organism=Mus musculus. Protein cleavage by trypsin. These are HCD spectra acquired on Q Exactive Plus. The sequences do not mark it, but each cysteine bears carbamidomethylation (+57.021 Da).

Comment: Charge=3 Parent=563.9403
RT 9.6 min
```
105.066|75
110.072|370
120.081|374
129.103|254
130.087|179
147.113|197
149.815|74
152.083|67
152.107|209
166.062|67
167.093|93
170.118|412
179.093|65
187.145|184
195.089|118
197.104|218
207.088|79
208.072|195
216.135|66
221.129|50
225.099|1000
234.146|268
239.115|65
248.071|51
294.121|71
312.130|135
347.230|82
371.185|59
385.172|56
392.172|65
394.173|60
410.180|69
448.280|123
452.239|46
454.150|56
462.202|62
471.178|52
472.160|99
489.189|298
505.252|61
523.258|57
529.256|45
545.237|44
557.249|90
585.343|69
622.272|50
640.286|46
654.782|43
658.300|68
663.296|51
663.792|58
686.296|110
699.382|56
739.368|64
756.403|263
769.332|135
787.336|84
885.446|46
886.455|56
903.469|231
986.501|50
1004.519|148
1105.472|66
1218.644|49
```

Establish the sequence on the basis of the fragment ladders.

The neutral mass calculated from the precursor m/z 563.9403 and charge 3+ is 1688.799 Da.

y series, read from the C-terminus, beginning at water plus a proton (19.018):
y1 147.113: +128.095 = K
y2 234.146: +87.033 = S
y3 347.230: +113.084 = L/I
y4 448.280: +101.050 = T
y5 585.343: +137.063 = H
y6 699.382: +114.039 = N
y7 756.403: +57.021 = G
y8 903.469: +147.066 = F
y9 1004.519: +101.050 = T
y(n) 1218.644: +214.125 = tentatively L/I + T, order unknown
The gap from the last y ion to the whole peptide (MH+) is 471.16, which corresponds to residues not identified by this step

b series read N-terminus first; origin at a proton (1.007):
b2 225.099: +224.092 = tentatively H + S, order unknown
b3 312.130: +87.031 = S
b4 472.160: +160.030 = C(+57.02)
b(n) 686.296: +214.136 = tentatively L/I + T, order unknown
b(n) 787.336: +101.040 = T
b(n) 1105.472: +318.136 = residues not identified by this step

These singly charged ions give only part of the sequence: <gap 224.092>SC<gap 214.136>TFGNHTLSK. L is written for L/I.

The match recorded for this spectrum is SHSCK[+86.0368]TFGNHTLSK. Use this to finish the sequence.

SH weighs 224.091, for the gap of 224.092.
K[+86.0368] weighs 214.132, for the gap of 214.136.
The peptide's calculated mass is 1688.794 Da.

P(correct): 90%
Fragment ions:
- 147.113: y1
- 234.146: y2
- 347.230: y3
- 448.280: y4
- 585.343: y5
- 699.382: y6
- 756.403: y7
- 903.469: y8
- 452.239: y8²⁺
- 1004.519: y9
- 1218.644: y10
- 225.099: b2
- 312.130: b3
- 472.160: b4
- 686.296: b5
- 787.336: b6
- 394.173: b6²⁺
- 1105.472: b9
- 129.103: y1-H2O
- 130.087: y1-NH3
- 216.135: y2-H2O
- 739.368: y7-NH3
- 886.455: y8-NH3
- 986.501: y9-H2O
- 207.088: b2-H2O
- 294.121: b3-H2O
- 454.150: b4-H2O
- 769.332: b6-H2O
- 385.172: b6-H2O²⁺
- 663.296: b11-H2O²⁺
- 197.104: a2
- 658.300: a5
- 239.115: int HT
- 248.071: int SC
- 410.180: int GNHT
- 462.202: int SCK[+86.0368]
- 110.072: immonium H
- 120.081: immonium F
- 663.792: b11-H2O²⁺+i